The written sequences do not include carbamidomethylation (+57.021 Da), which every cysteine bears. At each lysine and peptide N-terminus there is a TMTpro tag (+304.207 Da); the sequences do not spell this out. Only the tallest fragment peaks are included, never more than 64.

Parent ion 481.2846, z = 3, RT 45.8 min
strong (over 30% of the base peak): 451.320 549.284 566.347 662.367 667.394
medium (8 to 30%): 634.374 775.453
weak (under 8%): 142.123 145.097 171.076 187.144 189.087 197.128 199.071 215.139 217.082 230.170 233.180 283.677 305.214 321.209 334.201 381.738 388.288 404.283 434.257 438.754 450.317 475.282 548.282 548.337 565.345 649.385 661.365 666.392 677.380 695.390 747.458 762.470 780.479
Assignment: EDIITDK
Confidence: near certain, 99%
Calculated mass: 1440.8321 Da
Precursor mass error: -0.1 ppm
Matched intensity: 91%
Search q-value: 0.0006
Protein: Sodium channel protein type 2 subunit alpha (Scn2a, B1AWN6)
Position in protein: 1948-1954
Stretches of unproven order: none
Peak annotations: IT-CO internal 187.144, TD-CO internal 189.087, IT-H2O internal 197.128, TD-H2O internal 199.071, IT internal 215.139, TD internal 217.082, y2++ 283.677, whole tag 305.214, y3++ 334.201, y4-H2O++ 381.738, b1 434.257, y1 451.320, precursor-H2O+++ 475.282, y2-H2O 548.337, b2 549.284, y2 566.347, a3 634.374, y3-H2O 649.385, b3 662.367, y3 667.394, a4 747.458, y4-H2O 762.470, b4 775.453, y4 780.479

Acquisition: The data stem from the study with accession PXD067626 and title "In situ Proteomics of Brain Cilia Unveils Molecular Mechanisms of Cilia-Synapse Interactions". The sample was sourced from Mus musculus. Sample details: extract: streptavidin-enriched biotinylated proteins; fraction: fraction 3. Cleaved with trypsin. Ions fragmented via HCD.